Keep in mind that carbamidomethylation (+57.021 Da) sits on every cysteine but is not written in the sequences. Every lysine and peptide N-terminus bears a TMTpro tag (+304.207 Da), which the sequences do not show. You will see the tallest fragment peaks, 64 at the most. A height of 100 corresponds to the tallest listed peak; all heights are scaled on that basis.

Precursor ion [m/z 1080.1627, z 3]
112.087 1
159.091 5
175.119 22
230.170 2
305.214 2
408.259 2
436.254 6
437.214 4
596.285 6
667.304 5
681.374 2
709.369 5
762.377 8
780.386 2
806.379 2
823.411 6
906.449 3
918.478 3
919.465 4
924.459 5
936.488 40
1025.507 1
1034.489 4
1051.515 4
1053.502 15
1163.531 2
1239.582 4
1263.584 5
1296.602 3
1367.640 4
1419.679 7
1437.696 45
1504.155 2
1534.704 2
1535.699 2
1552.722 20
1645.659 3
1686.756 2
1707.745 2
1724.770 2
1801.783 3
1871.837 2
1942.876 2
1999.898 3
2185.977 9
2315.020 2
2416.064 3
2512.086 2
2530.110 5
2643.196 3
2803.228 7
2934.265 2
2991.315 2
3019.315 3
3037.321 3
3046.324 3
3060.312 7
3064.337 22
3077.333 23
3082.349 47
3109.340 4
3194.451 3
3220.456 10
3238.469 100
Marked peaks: precursor 3238.469, y12 1437.696, y7 936.488, b24 3064.337, y1 175.119, y13 1552.722, b6 1053.502, y19 2185.977, y24 2803.228, y12-H2O 1419.679, b2 596.285, b4 823.411, b1 436.254, b3 709.369, y5 667.304, b5 924.459, y22 2530.110, imm(W) 159.091, y7-NH3 919.465, b7 1239.582, y3 437.214, y8 1051.515, y8-NH3 1034.489, b9 1367.640, y18 1999.898, y7-H2O 918.478, b8 1296.602, b24-H2O 3046.324, b19 2416.064, y23 2643.196, b13 1801.783, b5-H2O 906.449, b4-NH3 806.379, y16 1871.837, y15 1724.770, y9-NH3 1163.531, y20 2315.020, b12 1686.756, y13-NH3 1535.699, a3 681.374, y15-NH3 1707.745, y13-H2O 1534.704, intact tag 305.214, y22-H2O 2512.086, y17 1942.876, a1 408.259, a6 1025.507, imm(R-NH3) 112.087
ID: MCINTEWGAFGDDGSLEDIRTEFDR
Conf.: 0.99
Formula: C132[13C]7H209N35[15N]2O48S2 | Calculated monoisotopic mass: 3237.4668 Da | Explained intensity: 76% | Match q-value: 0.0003 | Source protein: Hexokinase-1 (Hk1, P05708) | Protein's organism: Rattus norvegicus | Measured neutral mass: 3237.466 Da | Residues the ladder does not order: G11-D12, G14-E17, T21-E22, F23-D24

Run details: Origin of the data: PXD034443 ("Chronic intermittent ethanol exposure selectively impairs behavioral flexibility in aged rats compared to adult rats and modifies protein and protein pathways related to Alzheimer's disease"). Sample from Rattus norvegicus. Cleavage enzyme: trypsin. Data were collected on Q Exactive HF.